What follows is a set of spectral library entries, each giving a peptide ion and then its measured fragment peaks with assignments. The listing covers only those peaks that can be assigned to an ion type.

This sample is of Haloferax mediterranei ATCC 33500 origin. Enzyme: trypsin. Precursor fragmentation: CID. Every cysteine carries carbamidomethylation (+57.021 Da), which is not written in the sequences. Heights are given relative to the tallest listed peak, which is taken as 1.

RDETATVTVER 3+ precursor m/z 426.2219
72.080 ... 1.000 (imm. V)
74.059 ... 0.935 (imm. T)
175.118 ... 0.188 (y1)
255.108 ... 0.124 (b2-NH3)
302.181 ... 0.234 (y5²⁺)
304.163 ... 0.173 (y2)
328.654 ... 0.059 (b6-H2O²⁺)
337.657 ... 0.094 (b6²⁺)
378.183 ... 0.132 (b7-H2O²⁺)
378.676 ... 0.143 (b7-NH3²⁺)
401.179 ... 0.084 (b3)
403.228 ... 0.391 (y3)
420.213 ... 0.073 (parent-H2O³⁺)
420.544 ... 0.155 (parent-NH3³⁺)
428.713 ... 0.334 (b8-H2O²⁺)
486.261 ... 0.064 (y4-H2O)
502.232 ... 0.116 (b4)
504.275 ... 0.673 (y4)
573.261 ... 0.427 (b5)
603.342 ... 0.129 (y5)
656.296 ... 0.268 (b6-H2O)
674.309 ... 0.120 (b6)
704.387 ... 0.127 (y6)
773.370 ... 0.078 (b7)
Confidence: very high